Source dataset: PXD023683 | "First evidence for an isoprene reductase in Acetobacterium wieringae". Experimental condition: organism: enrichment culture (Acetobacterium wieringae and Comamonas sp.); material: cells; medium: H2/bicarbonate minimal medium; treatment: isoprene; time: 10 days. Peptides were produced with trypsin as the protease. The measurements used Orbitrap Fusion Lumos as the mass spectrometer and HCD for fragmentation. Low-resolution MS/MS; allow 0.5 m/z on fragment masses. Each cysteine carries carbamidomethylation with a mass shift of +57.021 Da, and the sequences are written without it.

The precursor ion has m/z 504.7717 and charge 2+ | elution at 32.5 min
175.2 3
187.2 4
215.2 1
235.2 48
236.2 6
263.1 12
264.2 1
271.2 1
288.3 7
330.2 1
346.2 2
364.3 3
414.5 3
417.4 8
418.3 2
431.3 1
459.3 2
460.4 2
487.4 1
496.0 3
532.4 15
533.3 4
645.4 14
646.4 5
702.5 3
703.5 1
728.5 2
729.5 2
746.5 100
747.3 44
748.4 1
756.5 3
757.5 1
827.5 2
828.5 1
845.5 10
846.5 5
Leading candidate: YVTLDELR
Confidence: almost certain, 99%
Modified residues: none | Chemical formula: C45H73N11O15 | Calculated monoisotopic mass: 1007.5288 Da | Error: +0.1 ppm | Explained intensity: 89% | Bonds covered: 7 of 7 | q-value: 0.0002 | Residues the ladder does not order: none
Ions assigned:
175.2 3 y(1)
187.2 4 ?
215.2 1 ?
235.2 48 a(2)
236.2 6 ?
263.1 12 b(2)
264.2 1 ?
271.2 1 ?
288.3 7 y(2)
330.2 1 ?
346.2 2 b(3)-18
364.3 3 b(3)
414.5 3 y(7)-18(2+)
417.4 8 y(3)
418.3 2 y(3) isotope
431.3 1 ?
459.3 2 ?
460.4 2 ?
487.4 1 ?
496.0 3 parent-18(2+)
532.4 15 y(4)
533.3 4 y(4) isotope
645.4 14 y(5)
646.4 5 y(5) isotope
702.5 3 ?
703.5 1 ?
728.5 2 ?
729.5 2 y(6)-17
746.5 100 y(6)
747.3 44 y(6) isotope
748.4 1 ?
756.5 3 ?
757.5 1 ?
827.5 2 ?
828.5 1 ?
845.5 10 y(7)
846.5 5 y(7) isotope